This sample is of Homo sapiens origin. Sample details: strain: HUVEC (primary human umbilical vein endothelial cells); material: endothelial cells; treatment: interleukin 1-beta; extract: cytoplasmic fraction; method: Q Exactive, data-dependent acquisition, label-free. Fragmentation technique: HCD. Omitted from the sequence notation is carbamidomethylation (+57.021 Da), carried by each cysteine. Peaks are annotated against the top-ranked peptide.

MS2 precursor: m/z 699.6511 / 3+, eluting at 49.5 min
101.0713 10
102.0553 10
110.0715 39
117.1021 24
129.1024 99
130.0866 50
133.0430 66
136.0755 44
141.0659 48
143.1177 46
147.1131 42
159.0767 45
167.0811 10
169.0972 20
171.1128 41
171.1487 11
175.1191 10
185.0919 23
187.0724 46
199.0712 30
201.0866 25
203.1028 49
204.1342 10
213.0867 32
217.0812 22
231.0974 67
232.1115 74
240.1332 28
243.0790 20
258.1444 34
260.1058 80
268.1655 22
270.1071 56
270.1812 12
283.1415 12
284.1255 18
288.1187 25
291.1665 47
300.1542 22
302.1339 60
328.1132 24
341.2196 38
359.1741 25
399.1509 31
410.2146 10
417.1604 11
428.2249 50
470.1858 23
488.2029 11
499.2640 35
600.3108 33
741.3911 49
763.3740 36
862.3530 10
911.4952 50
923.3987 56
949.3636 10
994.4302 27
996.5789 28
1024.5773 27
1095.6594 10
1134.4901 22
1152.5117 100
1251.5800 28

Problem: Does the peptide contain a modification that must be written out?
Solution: No, none.

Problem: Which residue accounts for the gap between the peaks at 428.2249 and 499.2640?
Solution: The difference is 71.0391, which corresponds to alanine (A), residue mass 71.0371.

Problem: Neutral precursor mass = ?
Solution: That works out to 2095.931 Da: (m/z − 1.00728) × 3.

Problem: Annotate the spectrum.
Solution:
| m/z | ion |
|---|---|
| 102.06 | imm. E |
| 110.07 | imm. H |
| 129.10 | y1-18 |
| 130.09 | y1-17 |
| 133.04 | imm. C(cam) |
| 136.08 | imm. Y |
| 143.12 | int AV-28 |
| 147.11 | y1 |
| 159.08 | a2 |
| 171.11 | int AV |
| 187.07 | b2 |
| 199.07 | int DT-18 |
| 201.09 | int EA |
| 203.10 | int TE-28 |
| 204.13 | y2 |
| 213.09 | int TE-18 |
| 217.08 | int DT |
| 231.10 | int TE |
| 232.11 | int VC-28 |
| 240.13 | int VGT-18 |
| 258.14 | int VGT |
| 260.11 | int VC |
| 270.11 | b3-18 |
| 270.18 | int AVV |
| 284.13 | int TEA-18 |
| 288.12 | b3 |
| 291.17 | y3 |
| 300.15 | int EAV |
| 302.13 | int TEA |
| 359.17 | int VVC |
| 399.15 | b4-18 |
| 410.21 | y4-18 |
| 417.16 | b4 |
| 428.22 | y4 |
| 470.19 | b5-18 |
| 488.20 | b5 |
| 499.26 | y5 |
| 600.31 | y6 |
| 763.37 | y7 |
| 923.40 | y8 |
| 1134.49 | y11-18 |
| 1152.51 | y11 |
| 1251.58 | y12 |

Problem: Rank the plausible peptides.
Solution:
1. ADTEAVVCVGTACYTAHSGK (99%)

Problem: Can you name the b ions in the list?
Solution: b2, b3, b4 and b5.

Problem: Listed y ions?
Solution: y1, y2, y3, y4, y5, y6, y7, y8, y11 and y12.

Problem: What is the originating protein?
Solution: Complement component C1q receptor (CD93, Q9NPY3), residues 24 to 43.

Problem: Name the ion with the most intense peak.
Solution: The ion at m/z 1152.5117 is y11, corresponding to the last 11 residues (GTACYTAHSGK), charge 1+.